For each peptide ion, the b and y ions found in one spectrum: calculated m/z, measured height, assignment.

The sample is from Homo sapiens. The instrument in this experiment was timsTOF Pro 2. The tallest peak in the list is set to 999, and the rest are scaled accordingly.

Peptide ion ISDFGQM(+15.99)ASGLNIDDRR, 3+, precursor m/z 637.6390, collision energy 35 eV
BEGIN PEAKS
> 201.12 <532> [b(2)]
> 316.15 <384> [b(3)]
> 331.22 <272> [y(2)]
> 446.25 <296> [y(3)]
> 463.22 <567> [b(4)]
> 479.76 <550> [y(8)^2]
> 523.27 <497> [y(9)^2]
> 558.79 <987> [y(10)^2]
> 632.31 <532> [y(11)^2]
> 648.30 <59> [b(6)]
> 696.34 <491> [y(12)^2]
> 724.85 <609> [y(13)^2]
> 788.40 <999> [y(6)]
> 798.38 <538> [y(14)^2]
> 855.90 <603> [y(15)^2]
> 899.41 <526> [y(16)^2]
> 1116.58 <290> [y(10)]
END PEAKS

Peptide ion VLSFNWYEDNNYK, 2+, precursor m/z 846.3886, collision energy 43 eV
BEGIN PEAKS
> 300.19 <999> [b(3)]
> 424.22 <475> [y(3)]
> 538.26 <962> [y(4)]
> 561.30 <877> [b(5)]
> 653.29 <804> [y(5)]
> 747.38 <950> [b(6)]
> 782.33 <122> [y(6)]
> 945.39 <548> [y(7)]
> 1131.47 <792> [y(8)]
> 1245.52 <475> [y(9)]
> 1392.59 <877> [y(10)]
> 1479.62 <524> [y(11)]
END PEAKS

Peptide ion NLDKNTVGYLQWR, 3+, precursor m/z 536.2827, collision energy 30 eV
BEGIN PEAKS
> 343.68 <529> [b(6)^2]
> 361.20 <307> [y(2)]
> 471.26 <208> [b(4)]
> 489.26 <777> [y(3)]
> 585.30 <351> [b(5)]
> 602.34 <410> [y(4)]
> 686.35 <386> [b(6)]
> 690.36 <440> [y(11)^2]
> 765.40 <529> [y(5)]
> 785.42 <188> [b(7)]
> 822.43 <999> [y(6)]
> 842.44 <307> [b(8)]
> 921.49 <232> [y(7)]
> 1005.50 <282> [b(9)]
> 1022.54 <213> [y(8)]
> 1136.58 <569> [y(9)]
END PEAKS